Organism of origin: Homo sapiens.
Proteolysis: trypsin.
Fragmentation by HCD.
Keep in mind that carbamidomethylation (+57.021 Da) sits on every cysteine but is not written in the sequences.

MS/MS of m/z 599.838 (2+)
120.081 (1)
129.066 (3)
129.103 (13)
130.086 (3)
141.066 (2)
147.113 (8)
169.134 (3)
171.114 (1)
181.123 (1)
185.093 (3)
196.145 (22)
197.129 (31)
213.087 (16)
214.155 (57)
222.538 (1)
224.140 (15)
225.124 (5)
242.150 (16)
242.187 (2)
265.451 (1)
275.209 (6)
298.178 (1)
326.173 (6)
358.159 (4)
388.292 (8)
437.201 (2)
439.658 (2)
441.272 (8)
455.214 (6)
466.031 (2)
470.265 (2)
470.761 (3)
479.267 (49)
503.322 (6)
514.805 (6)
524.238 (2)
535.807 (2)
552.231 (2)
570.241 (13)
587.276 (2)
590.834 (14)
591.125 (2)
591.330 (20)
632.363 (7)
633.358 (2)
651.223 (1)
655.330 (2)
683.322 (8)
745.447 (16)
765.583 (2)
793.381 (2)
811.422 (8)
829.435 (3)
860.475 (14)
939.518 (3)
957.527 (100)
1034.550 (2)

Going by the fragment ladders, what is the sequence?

The 2+ precursor at m/z 599.838 corresponds to a neutral mass of 1197.661 Da.

Start at 19.018 (water plus a proton) and follow the y series from the C-terminus:
y1 147.113: +128.095 = K
y2 275.209: +128.096 = K
y3 388.292: +113.083 = L/I
y4 503.322: +115.030 = D
y5 632.363: +129.041 = E
y6 745.447: +113.084 = L/I
y7 860.475: +115.028 = D
y8 957.527: +97.052 = P
From the final y ion to the full peptide (MH+): 241.14 = tentatively L/I + Q, order unknown

So far the sequence reads {241.14}PDLEDLKK, with masses in place of the unread parts. Leu and Ile weigh the same, so both are written L.

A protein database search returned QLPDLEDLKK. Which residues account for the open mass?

- QL: calculated 241.143, observed 241.14
Calculated mass 1197.661 Da; observed 1197.661 Da.

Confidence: 0.99
Identified fragments:
ion	m/z
y1-H2O+	129.103
y1-NH3+	130.086
y1+	147.113
PD-CO internal	185.093
PD internal	213.087
a2+	214.155
b2-H2O+	224.140
b2-NH3+	225.124
b2+	242.150
LK internal	242.187
y2+	275.209
LPD internal	326.173
DLE internal	358.159
y3+	388.292
b4-NH3+	437.201
PDLE internal	455.214
y8-H2O++	470.265
y8++	479.267
y4+	503.322
y9++	535.807
PDLED internal	570.241
precursor-H2O++	590.834
precursor-NH3++	591.330
y5+	632.363
PDLEDL internal	683.322
y6+	745.447
b7-H2O+	793.381
y7+	860.475
y8-H2O+	939.518
y8+	957.527
b9-H2O+	1034.550